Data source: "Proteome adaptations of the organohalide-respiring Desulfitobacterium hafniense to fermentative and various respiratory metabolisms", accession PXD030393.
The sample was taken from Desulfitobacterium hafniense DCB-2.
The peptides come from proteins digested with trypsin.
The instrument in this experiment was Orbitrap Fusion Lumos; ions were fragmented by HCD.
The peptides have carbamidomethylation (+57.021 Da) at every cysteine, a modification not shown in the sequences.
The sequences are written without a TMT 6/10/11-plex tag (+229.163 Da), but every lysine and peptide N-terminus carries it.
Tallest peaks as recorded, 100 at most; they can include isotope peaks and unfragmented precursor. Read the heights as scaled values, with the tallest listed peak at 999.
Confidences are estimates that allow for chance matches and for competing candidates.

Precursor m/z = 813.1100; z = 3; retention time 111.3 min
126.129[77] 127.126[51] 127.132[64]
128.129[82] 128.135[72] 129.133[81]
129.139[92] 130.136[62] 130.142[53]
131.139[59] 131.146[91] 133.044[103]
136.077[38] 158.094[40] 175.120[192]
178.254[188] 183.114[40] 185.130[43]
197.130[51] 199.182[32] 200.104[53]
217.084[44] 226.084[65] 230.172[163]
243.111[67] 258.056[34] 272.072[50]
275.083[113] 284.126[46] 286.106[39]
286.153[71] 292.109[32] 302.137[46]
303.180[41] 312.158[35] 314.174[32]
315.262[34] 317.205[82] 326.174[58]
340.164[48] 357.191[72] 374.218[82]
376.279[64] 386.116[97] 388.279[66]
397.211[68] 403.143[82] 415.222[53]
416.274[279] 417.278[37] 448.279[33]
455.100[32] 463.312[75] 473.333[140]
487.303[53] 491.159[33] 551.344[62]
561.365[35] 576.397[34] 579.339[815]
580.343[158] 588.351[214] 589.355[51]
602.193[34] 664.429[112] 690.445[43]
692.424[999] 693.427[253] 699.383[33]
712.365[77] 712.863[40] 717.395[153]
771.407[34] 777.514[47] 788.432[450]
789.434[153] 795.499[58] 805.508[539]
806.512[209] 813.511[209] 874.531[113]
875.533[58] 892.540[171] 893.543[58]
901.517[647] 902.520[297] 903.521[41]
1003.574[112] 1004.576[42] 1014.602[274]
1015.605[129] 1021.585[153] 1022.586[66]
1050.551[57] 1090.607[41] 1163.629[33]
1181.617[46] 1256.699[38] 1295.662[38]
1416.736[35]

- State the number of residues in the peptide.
  Length: 19 residues.

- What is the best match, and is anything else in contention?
  SVYIISECNQIIAETIAQR
Estimated probability: 0.99

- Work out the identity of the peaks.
  reporter ion = 126.129, reporter ion = 127.126, reporter ion = 127.132, reporter ion = 128.129, reporter ion = 128.135, reporter ion = 129.133, reporter ion = 129.139, reporter ion = 130.136, reporter ion = 130.142, reporter ion = 131.139, reporter ion = 131.146, immonium C(cam) = 133.044, immonium Y = 136.077, y1-NH3 = 158.094, y1 = 175.120, internal IA = 185.130, internal AQ = 200.104, internal SE = 217.084, intact tag = 230.172, internal NQ = 243.111, internal CN = 275.083, internal AET-H2O = 284.126, y2-NH3 = 286.153, internal AET = 302.137, y2 = 303.180, internal IAE = 314.174, b1 = 317.205, y3-NH3 = 357.191, y3 = 374.218, a2 = 388.279, internal CNQ = 403.143, internal IAET = 415.222, b2 = 416.274, b2 M+1 = 417.278, y4 = 487.303, internal SECN = 491.159, a3 = 551.344, b3 = 579.339, b3 M+1 = 580.343, y5 = 588.351, y5 M+1 = 589.355, a4 = 664.429, b4 = 692.424, b4 M+1 = 693.427, y6-H2O = 699.383, y6 = 717.395, y7-NH3 = 771.407, a5 = 777.514, y7 = 788.432, y7 M+1 = 789.434, b5 = 805.508, b5 M+1 = 806.512, b6-H2O = 874.531, b6-H2O M+1 = 875.533, b6 = 892.540, b6 M+1 = 893.543, y8 = 901.517, y8 M+1 = 902.520, y8 M+2 = 903.521, b7-H2O = 1003.574, b7-H2O M+1 = 1004.576, y9 = 1014.602, y9 M+1 = 1015.605, b7 = 1021.585, b7 M+1 = 1022.586, b8 = 1181.617, y11 = 1256.699, b9 = 1295.662, y12 = 1416.736

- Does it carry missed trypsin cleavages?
  The peptide contains none.

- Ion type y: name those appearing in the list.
  y1, y2, y3, y4, y5, y6, y7, y8, y9, y11 and y12.